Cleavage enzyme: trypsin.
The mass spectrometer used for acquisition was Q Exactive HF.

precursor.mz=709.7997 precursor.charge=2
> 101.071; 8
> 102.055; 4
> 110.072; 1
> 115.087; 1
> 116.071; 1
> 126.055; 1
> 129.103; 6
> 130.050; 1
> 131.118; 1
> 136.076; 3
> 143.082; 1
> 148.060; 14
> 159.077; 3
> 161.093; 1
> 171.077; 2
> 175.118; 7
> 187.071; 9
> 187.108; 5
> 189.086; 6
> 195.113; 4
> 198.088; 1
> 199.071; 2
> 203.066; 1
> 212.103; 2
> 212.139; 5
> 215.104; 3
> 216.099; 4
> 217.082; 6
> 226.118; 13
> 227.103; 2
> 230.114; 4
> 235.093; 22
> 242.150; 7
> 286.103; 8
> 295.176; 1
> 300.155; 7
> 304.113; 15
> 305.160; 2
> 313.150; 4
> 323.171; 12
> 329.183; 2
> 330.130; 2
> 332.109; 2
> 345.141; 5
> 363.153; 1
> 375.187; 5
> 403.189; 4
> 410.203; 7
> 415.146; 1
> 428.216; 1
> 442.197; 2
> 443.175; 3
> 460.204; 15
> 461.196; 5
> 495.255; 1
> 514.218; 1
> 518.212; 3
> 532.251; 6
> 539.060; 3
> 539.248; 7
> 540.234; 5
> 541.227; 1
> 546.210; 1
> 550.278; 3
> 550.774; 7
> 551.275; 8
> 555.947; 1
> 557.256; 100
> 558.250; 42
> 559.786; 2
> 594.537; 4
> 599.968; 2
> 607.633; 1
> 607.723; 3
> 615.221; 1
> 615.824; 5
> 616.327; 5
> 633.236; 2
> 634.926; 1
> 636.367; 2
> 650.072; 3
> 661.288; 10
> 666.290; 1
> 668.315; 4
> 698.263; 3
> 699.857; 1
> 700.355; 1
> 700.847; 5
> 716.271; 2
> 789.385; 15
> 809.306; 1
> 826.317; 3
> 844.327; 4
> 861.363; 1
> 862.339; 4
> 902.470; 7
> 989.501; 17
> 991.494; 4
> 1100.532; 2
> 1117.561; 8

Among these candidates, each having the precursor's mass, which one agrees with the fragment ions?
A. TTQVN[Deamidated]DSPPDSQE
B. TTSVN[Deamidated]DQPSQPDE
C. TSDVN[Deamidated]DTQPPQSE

Answer C: TSDVN[Deamidated]DTQPPQSE.

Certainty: 0.98
Labelled peaks: 101.071 = Q immonium, 102.055 = E immonium, 130.050 = y1-H2O, 148.060 = y1, 161.093 = a2, 171.077 = b2-H2O, 187.108 = int DV-CO, 189.086 = b2, 195.113 = int PP, 198.088 = int QS-H2O, 203.066 = int SD, 212.103 = int TQ-H2O, 215.104 = int DV, 216.099 = int QS, 217.082 = y2-H2O, 226.118 = int QP, 230.114 = int TQ, 235.093 = y2, 286.103 = b3-H2O, 304.113 = b3, 313.150 = int PQS, 323.171 = int QPP, 330.130 = int DVN[Deamidated], 332.109 = int N[Deamidated]DT, 345.141 = y3-H2O, 363.153 = y3, 410.203 = int PPQS, 442.197 = y4-H2O, 443.175 = y4-NH3, 460.204 = y4, 518.212 = b5, 539.248 = y5-H2O, 540.234 = y5-NH3, 557.256 = y5, 615.221 = b6-H2O, 633.236 = b6, 716.271 = b7-H2O, 844.327 = b8-H2O, 862.339 = b8